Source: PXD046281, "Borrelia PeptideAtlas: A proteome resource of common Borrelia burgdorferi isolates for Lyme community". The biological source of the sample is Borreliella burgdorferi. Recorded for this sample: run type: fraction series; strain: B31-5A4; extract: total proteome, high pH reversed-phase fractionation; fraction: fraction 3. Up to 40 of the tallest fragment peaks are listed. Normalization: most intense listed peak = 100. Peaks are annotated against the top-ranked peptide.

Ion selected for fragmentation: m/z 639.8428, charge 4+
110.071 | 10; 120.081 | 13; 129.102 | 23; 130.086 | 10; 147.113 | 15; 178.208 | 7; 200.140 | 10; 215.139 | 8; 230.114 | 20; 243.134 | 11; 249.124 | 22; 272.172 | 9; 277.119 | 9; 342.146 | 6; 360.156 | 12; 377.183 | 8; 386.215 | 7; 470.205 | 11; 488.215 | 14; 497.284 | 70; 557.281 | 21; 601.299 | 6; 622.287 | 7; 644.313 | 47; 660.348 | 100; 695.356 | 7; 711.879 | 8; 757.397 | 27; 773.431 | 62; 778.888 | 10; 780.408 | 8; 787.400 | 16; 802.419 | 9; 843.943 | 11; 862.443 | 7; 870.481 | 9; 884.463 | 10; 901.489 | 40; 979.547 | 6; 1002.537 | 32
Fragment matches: no assignments
Call: unidentified